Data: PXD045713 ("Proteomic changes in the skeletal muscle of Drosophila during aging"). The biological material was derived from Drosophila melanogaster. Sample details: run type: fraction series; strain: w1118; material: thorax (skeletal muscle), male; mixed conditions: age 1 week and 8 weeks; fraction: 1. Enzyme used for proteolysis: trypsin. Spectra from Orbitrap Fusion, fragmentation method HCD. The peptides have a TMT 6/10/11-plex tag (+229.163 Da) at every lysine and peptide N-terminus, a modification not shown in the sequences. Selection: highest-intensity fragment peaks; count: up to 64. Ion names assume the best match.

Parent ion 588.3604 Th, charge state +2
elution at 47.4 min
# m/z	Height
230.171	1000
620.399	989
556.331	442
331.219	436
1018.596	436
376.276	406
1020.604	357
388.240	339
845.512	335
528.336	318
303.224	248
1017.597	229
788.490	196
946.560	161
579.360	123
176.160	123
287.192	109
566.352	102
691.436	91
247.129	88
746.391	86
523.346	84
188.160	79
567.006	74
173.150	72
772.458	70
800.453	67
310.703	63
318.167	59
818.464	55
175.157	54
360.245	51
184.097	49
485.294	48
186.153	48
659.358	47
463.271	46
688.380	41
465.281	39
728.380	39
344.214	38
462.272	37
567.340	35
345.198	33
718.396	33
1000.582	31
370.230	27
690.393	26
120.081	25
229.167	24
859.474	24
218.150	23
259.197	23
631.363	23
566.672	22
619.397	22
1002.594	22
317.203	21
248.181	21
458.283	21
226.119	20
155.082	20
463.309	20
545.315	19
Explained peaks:
* 376.28 = y1
* 523.35 = y2
* 620.40 = y3
* 691.44 = y4
* 788.49 = y5
* 845.51 = y6
* 331.22 = b1
* 388.24 = b2
* 485.29 = b3
* 556.33 = b4
* 800.45 = b6
* 370.23 = b2-H2O
* 303.22 = a1
* 360.25 = a2
* 528.34 = a4
* 772.46 = a6
* 579.36 = precursor-H2O(2+)
* 155.08 = GP internal
* 226.12 = GPA internal
* 120.08 = imm. F
* 230.17 = intact tag
Interpretation: TGPAPFK
Confidence: secure, 99%
Elemental formula: C50[13C]8H92N10[15N]2O13
Calculated monoisotopic mass: 1174.7116 Da
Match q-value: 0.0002
Source protein: Adenylyl cyclase-associated protein (capt, Q9VPX6)
Position in protein: 600-606
Neutral mass: 1174.706 Da